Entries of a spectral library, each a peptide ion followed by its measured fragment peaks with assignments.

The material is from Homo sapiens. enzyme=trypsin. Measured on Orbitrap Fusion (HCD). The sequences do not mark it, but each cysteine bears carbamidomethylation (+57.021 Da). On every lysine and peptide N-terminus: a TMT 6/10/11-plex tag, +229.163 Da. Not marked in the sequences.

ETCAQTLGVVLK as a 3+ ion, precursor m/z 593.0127
120.081: 11
133.044: 4 "immonium C(cam)"
136.075: 7
157.097: 5 "internal-GV"
171.150: 6
175.119: 6
175.221: 4
187.142: 7 "internal-TL-28"
192.129: 4
195.075: 5
200.102: 5 "internal-AQ"
212.103: 13
215.139: 6 "internal-TL"
217.082: 6
226.271: 32
230.141: 4
230.169: 83 "intact tag"
271.660: 11
272.161: 20 "internal-TLG"
300.663: 18
301.206: 4
315.258: 4
320.185: 5
320.691: 6
321.190: 14
343.254: 7
345.453: 4
346.166: 11
346.672: 4
349.242: 5
354.678: 6
359.210: 4 "b1"
371.230: 5 "internal-TLGV"
375.270: 5
376.274: 100 "y1"
377.284: 20
378.280: 5
405.738: 8
445.259: 12
446.261: 14
448.254: 4
451.712: 20
460.260: 11 "b2"
460.718: 22
465.799: 5
477.285: 6
479.802: 7
485.744: 8
489.358: 91 "y2"
494.260: 14
509.255: 5
522.346: 4
529.281: 14
536.344: 8
543.319: 5
544.317: 5
545.771: 7
546.373: 4
584.358: 5
588.425: 63 "y3"
600.361: 5
620.287: 49 "b3"
620.403: 7
639.345: 6
663.328: 11 "a4"
687.497: 9 "y4"
691.323: 49 "b4"
693.318: 5
708.356: 6
738.424: 11
740.434: 5
741.448: 6
744.513: 44 "y5"
791.385: 5 "a5"
808.463: 4
809.460: 10
819.386: 40 "b5"
827.475: 6
845.510: 7
857.600: 8 "y6"
876.415: 7
877.433: 6
892.432: 7 "a6"
902.424: 28 "b6-18"
903.415: 14 "b6-17"
920.432: 23 "b6"
930.532: 5
938.509: 4
955.550: 6
956.521: 6
957.521: 13
958.504: 19
1026.600: 10
1027.594: 16
1029.602: 16
1033.517: 7 "b7"
1090.533: 27 "b8"
Assignment confidence: very strong, 99%